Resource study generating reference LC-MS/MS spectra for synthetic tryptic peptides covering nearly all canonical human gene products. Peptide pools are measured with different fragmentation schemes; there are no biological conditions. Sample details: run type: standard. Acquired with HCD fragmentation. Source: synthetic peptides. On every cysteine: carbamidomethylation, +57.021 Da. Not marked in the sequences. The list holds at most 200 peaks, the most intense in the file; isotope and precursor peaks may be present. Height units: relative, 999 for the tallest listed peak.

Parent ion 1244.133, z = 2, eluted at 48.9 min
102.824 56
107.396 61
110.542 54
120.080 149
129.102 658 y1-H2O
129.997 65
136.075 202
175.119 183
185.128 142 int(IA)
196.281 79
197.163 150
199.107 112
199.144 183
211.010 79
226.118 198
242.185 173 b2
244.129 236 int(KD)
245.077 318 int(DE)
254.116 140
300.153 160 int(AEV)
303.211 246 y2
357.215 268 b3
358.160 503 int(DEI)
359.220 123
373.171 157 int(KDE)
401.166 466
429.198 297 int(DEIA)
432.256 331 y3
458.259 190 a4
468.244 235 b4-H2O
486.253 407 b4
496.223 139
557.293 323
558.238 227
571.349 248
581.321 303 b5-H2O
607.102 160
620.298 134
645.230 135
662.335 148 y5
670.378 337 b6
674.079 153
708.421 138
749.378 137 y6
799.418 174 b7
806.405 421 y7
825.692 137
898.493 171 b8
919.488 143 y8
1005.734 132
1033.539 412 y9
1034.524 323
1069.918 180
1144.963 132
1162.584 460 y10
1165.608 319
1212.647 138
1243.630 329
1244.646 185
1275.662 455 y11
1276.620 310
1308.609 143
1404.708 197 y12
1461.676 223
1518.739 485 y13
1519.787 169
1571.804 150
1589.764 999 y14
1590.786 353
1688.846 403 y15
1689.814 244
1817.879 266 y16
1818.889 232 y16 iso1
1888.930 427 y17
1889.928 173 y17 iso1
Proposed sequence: LKDEIAEVANEIENLGSTEERK (near certain, 99%)
PTMs: none
Chemical formula: C104H175N29O41
Calculated mass: 2486.2500 Da
Order not shown by the fragments: L1-K2, T18-E19, R21-K22